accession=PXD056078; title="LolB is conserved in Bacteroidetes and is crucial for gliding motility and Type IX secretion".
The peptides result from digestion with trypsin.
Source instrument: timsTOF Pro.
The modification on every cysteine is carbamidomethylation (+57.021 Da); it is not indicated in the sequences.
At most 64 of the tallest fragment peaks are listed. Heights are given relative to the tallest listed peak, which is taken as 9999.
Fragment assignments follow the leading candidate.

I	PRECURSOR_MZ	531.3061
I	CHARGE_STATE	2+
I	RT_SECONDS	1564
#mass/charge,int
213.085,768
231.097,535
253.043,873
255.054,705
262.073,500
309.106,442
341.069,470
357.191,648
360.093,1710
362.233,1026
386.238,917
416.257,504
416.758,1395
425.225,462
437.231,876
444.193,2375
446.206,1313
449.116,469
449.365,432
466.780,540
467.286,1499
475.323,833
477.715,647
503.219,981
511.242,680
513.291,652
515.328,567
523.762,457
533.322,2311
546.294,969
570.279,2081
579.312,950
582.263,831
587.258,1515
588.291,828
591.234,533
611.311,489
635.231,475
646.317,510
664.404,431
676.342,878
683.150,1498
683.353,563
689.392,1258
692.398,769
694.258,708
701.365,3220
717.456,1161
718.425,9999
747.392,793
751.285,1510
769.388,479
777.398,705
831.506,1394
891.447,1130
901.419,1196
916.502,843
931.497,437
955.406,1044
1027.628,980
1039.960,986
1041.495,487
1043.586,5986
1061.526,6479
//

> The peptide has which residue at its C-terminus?
Lysine, written K.

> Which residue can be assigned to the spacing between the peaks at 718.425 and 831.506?
The peaks are 113.081 apart, matching leucine or isoleucine (L/I) with residue mass 113.084.

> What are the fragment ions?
{"y4": 475.32, "y6": 718.43, "y7": 831.51, "y7++": 416.26, "y8++": 466.78, "b2": 231.10, "b2-H2O": 213.09, "b7-H2O": 769.39, "internal LWG": 357.19, "internal GISK": 386.24}

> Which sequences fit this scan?
ETLWGISKK - high

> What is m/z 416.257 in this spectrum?
The signal at m/z 416.257 is annotated y7++: the last 7 residues (LWGISKK), charge 2+.

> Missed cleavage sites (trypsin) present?
n = 1; after K8.

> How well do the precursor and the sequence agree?
Calc. m/z 531.3031, error +5.6 ppm.

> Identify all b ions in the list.
b2.